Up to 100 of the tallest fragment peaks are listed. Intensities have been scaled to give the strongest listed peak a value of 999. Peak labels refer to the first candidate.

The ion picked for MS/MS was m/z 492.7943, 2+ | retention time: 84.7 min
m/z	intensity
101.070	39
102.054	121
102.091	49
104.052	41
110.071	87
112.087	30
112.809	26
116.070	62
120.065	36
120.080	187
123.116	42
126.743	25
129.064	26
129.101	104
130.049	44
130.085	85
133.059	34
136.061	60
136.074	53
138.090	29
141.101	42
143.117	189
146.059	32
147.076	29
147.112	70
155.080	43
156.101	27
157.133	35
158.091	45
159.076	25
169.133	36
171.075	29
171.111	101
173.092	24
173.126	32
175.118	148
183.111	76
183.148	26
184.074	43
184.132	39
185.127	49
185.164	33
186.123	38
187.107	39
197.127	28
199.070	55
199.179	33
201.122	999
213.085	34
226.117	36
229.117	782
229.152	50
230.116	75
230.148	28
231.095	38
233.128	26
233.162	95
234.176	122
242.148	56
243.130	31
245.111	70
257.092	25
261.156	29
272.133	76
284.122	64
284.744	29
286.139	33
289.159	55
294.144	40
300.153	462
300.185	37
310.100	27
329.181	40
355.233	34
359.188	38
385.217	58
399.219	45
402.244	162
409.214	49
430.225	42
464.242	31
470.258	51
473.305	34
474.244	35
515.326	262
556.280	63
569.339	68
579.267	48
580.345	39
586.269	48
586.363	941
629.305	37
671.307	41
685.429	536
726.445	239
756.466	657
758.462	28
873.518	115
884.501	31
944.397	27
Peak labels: imm R-17 = 112.087, int AV-28 = 143.117, int LA-28 = 157.133, y1-17 = 158.091, int AV = 171.111, y1 = 175.118, int LA = 185.127, a2 = 201.122, b2 = 229.117, int AVA = 242.148, y2-17 = 272.133, y2 = 289.159, b3 = 300.153, int LAVA = 355.233, y3-17 = 385.217, b4 = 399.219, y3 = 402.244, b5 = 470.258, y4 = 515.326, y5-17 = 569.339, y5 = 586.363, y6 = 685.429, y7 = 756.466
Top candidate: DLAVAILNR - 0.99
Mods: none
Calculated mass: 983.5764 Da
Cleavages seen: 7 of 8
Source protein: Fumarate hydratase (GXM18_17810, A0ABX6JAN3)
Residues: 47-55

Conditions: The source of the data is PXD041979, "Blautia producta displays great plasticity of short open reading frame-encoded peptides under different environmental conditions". The sample comes from Blautia producta ATCC 27340 = DSM 2950. Experimental condition: strain: DSM 2950; genome: CP039126; material: cells; time: exponential phase; medium: YCFA; extract: low-molecular-weight fraction, basic depletion (ACN/TEAB). The proteins were cleaved with trypsin. The method of fragmentation was HCD.